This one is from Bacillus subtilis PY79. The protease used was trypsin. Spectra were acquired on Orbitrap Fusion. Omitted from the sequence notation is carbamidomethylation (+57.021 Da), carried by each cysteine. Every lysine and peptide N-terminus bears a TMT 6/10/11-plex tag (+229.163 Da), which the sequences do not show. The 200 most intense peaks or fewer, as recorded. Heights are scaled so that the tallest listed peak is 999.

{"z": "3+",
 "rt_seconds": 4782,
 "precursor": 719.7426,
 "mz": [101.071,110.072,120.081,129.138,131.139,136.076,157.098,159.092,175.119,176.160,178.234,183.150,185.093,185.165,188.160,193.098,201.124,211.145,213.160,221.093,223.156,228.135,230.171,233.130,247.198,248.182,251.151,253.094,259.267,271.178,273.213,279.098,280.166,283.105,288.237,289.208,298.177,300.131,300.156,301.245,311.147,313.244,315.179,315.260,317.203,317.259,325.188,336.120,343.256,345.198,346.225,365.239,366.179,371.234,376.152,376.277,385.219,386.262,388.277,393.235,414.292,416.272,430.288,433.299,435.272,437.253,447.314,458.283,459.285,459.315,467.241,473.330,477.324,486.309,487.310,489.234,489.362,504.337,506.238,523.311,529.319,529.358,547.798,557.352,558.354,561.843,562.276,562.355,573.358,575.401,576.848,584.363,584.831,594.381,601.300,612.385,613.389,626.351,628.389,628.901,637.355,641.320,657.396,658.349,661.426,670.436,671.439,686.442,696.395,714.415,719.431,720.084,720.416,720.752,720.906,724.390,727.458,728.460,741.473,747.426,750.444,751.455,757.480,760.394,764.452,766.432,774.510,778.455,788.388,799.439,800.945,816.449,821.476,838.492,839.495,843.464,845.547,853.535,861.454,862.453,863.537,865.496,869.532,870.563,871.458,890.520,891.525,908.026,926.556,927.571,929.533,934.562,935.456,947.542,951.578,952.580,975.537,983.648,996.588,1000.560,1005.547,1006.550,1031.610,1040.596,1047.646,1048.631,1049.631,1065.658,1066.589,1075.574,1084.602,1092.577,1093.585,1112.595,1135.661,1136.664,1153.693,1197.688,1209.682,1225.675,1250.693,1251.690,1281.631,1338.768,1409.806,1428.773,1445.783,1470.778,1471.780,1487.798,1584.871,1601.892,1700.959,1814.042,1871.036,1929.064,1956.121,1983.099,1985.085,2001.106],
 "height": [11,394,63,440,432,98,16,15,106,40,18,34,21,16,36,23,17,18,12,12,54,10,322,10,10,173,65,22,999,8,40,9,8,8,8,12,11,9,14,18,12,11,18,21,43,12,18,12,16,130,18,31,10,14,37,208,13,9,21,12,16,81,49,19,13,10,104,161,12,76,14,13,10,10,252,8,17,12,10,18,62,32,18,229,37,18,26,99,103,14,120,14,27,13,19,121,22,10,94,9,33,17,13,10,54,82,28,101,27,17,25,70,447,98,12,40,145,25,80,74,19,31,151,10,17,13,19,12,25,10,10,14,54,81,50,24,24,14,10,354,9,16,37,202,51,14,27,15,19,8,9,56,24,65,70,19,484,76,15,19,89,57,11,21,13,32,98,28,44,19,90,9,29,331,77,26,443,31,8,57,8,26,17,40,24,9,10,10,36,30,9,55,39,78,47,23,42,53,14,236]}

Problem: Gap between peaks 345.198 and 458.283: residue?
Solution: Delta = 113.085; match: leucine or isoleucine (L/I) (residue mass 113.084).

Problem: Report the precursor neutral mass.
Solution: 2156.206 Da, found by subtracting 1.00728 from the m/z and multiplying the difference by 3.

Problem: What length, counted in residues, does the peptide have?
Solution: Peptide length = 17 residues.

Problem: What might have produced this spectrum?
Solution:
#1 DLVIGYDSPLSRPLNLR, probability 99%

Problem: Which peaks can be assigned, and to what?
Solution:
tag reporter 129.14
tag reporter 131.14
whole tag 230.17
b3 557.35
b2 458.28
b5 727.46
b1 345.20
y5 612.39
y10^2+ 576.85
y1 175.12
imm(Y) 136.08
b7 1005.55
b4 670.44
y7-NH3 838.49
y10-NH3 1135.66
y8-NH3 951.58
b7 isotope 1006.55
y7-NH3 isotope 839.50
a2 430.29
a1 317.20
b3 isotope 558.35
a3 529.36
y9-NH3 1048.63
y6-NH3 751.46
y13 1487.80
b4 isotope 671.44
y9 1065.66
y10-NH3 isotope 1136.66
b5 isotope 728.46
y5 isotope 613.39
y8-NH3 isotope 952.58
b6 890.52
y3-NH3 385.22
y9-H2O 1047.65
b2 isotope 459.29
y14^2+ 800.95
y13-NH3 1470.78
b8 1092.58
y2-NH3 271.18
y11-NH3 1250.69

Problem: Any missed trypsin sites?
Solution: There are none.

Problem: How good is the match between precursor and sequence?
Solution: m/z calculated: 719.7458. Resulting error: -4.5 ppm.

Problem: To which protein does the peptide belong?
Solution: Uncharacterized ABC transporter ATP-binding protein YfmM (yfmM, O34512), residues 330 to 346.